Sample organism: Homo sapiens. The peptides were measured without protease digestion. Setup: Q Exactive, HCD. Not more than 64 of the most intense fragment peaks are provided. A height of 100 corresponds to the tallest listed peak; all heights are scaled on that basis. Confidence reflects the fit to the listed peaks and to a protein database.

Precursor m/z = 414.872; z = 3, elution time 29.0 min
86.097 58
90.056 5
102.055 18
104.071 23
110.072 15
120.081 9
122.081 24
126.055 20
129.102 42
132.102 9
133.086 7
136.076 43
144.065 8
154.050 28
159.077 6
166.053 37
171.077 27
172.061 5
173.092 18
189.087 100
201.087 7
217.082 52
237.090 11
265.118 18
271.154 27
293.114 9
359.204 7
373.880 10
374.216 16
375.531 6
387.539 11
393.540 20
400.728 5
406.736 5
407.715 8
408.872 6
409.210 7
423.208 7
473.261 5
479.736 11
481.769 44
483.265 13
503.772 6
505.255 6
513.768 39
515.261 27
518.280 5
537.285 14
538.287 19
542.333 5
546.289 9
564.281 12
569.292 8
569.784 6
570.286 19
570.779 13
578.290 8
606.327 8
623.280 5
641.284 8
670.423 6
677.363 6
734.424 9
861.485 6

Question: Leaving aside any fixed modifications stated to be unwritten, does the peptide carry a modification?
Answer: Yes, as follows: oxidation on M10.

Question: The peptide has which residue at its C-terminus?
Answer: It is methionine (M).

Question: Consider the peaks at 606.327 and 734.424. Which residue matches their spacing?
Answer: The separation is 128.097, consistent with lysine (K) at residue mass 128.095.

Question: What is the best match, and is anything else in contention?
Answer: SEYEKKLQAM(ox)
Confidence: 0.99

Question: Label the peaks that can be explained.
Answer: 166.053 [y1], 237.090 [y2], 606.327 [y5], 734.424 [y6], 513.768 [y8++], 578.290 [y9++], 217.082 [b2], 173.092 [y2-CH4SO], 542.333 [y5-CH4SO], 670.423 [y6-CH4SO], 359.204 [y6-NH3++], 481.769 [y8-CH4SO++], 505.255 [y8-NH3++], 546.289 [y9-CH4SO++], 189.087 [a2], 393.540 [parent-CH4SO+++], 408.872 [parent-H2O+++], 86.097 [imm. L/I], 102.055 [imm. E], 136.076 [imm. Y], 409.210 [parent-H2O+++ M+1]

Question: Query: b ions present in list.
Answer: b2.

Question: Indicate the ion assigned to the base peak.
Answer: m/z 189.087 is identified as a2, representing the first 2 residues (SE), charge 1+, minus CO.

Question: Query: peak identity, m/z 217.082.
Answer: m/z 217.082 = b2; the first 2 residues (SE), charge 1+.

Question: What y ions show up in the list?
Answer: y1, y2, y5, y6, y8 and y9.